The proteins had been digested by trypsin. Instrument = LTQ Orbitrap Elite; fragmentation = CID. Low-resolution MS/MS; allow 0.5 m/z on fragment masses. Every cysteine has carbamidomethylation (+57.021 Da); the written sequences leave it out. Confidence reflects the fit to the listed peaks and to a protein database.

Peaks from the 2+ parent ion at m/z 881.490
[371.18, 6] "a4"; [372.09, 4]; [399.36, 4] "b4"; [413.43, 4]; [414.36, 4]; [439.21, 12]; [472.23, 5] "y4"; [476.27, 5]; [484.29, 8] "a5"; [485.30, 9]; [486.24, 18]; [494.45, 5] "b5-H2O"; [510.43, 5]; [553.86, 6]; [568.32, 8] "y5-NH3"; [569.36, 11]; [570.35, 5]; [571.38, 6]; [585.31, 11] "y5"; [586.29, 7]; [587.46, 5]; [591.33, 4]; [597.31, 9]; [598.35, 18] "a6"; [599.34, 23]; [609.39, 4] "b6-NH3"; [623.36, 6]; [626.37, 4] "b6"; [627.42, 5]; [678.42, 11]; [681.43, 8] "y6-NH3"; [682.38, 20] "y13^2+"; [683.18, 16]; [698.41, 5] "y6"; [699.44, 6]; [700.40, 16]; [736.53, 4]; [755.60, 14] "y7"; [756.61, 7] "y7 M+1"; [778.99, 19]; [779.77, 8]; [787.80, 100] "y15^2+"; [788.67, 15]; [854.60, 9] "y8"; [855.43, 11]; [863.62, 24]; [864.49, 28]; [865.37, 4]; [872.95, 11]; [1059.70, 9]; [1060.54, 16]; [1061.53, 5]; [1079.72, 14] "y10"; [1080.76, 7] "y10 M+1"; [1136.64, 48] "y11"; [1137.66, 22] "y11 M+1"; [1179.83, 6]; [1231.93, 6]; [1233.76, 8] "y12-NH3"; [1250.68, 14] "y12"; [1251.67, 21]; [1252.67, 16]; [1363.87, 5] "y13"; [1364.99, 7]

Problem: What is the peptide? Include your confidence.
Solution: STPILNGPQVGILGMHK, probability 99%

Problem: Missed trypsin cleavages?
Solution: No, none.

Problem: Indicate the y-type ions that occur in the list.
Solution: y4, y5, y6, y7, y8, y10, y11, y12, y13 and y15.